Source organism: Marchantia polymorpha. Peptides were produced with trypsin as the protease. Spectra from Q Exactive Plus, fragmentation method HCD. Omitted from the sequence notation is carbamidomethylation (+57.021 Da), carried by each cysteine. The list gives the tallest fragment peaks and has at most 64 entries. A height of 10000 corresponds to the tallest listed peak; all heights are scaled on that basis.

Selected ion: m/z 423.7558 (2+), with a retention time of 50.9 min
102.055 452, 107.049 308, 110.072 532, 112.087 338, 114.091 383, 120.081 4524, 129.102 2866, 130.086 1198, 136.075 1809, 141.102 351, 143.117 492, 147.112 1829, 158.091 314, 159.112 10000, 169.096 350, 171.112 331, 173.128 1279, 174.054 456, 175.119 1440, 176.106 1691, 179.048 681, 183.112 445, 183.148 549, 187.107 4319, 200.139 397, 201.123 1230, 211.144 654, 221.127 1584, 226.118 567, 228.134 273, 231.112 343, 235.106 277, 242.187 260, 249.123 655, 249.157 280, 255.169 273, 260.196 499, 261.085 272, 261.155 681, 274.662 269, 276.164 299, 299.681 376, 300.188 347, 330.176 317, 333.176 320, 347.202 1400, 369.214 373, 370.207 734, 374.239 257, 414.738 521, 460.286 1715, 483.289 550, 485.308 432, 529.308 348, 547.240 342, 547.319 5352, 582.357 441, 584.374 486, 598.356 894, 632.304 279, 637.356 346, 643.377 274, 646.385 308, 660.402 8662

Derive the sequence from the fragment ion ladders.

Taking the precursor at m/z 423.7558 with its charge of 2+, we get a neutral mass of 845.497 Da.

From a start of water plus a proton (19.018), the y ions read from the C-terminal end:
y1 175.119: +156.101 = R
y2 276.164: +101.045 = T
y3 347.202: +71.038 = A
y4 460.286: +113.084 = L/I
y5 547.319: +87.033 = S
y6 660.402: +113.083 = L/I
MH+ minus the last y ion: 186.10 = perhaps S + V (order unknown)

b ladder from the N-terminus, baseline proton = 1.007:
b2 187.107: +186.100 = perhaps S + V (order unknown)
b3 300.188: +113.081 = L/I

Together the steps give <gap 186.100>LSLATR, with each open stretch written as its mass. Read L as L or I.

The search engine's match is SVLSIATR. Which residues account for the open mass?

186.100 = SV (calculated 186.100)
The peptide's calculated mass is 845.497 Da.

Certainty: 0.99
Fragment ions: imm R-NH3 112.09, y1-NH3 158.09, a2 159.11, b2-H2O 169.10, internal LS-CO 173.13, y1 175.12, internal LS-H2O 183.11, b2 187.11, internal LS 201.12, y2 276.16, b3 300.19, y3-NH3 330.18, y3 347.20, b4-H2O 369.21, y4 460.29, y5-H2O 529.31, y5 547.32, y6-NH3 643.38, y6 660.40